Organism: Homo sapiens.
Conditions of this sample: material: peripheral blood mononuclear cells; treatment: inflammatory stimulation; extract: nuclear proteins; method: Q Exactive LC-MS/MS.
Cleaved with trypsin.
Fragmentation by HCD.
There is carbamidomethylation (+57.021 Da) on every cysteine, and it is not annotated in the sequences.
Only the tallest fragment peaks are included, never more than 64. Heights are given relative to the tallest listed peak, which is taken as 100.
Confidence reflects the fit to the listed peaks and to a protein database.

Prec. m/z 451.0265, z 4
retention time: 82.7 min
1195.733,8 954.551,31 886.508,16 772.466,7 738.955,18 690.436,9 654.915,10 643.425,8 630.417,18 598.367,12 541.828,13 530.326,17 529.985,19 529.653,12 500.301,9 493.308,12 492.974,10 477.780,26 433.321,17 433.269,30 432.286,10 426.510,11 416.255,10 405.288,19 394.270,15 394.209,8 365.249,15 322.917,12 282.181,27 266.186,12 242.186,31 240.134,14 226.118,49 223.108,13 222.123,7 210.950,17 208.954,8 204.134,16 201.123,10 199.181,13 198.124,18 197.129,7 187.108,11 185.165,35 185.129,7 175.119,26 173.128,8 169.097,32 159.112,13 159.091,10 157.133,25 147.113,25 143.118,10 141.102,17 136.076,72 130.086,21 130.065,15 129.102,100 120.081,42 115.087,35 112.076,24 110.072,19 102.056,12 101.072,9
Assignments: 147.113 y1 +K, 204.134 y2 +G, 954.551 y8, 477.780 y8²⁺, 541.828 y9²⁺ +K, 1195.733 y10 +L, 598.367 y10²⁺, 654.915 y11²⁺ +I, 690.436 y12²⁺ +A, 738.955 y13²⁺ +P, 492.974 y13³⁺, 197.129 b2 +VP, 129.102 y1-H2O, 130.086 y1-NH3, 187.108 y2-NH3, 101.072 Imm-Q, 159.091 Imm-W, 493.308 y13³⁺ iso1
Assignment: VPQPAILKPRPLWTGK
Conf.: very strong
Other possibilities: none in contention
Modifications: none
Elemental formula: C86H141N23O19
Share of listed intensity explained: 29%
Bonds covered: 9 of 15
Source protein: DNA-directed RNA polymerase II subunit RPB1 (POLR2A, P24928)
Protein positions: 574-589
Protein's organism: Homo sapiens
Neutral mass: 1800.077 Da
Residues the ladder does not order: V1-P2, P9-T14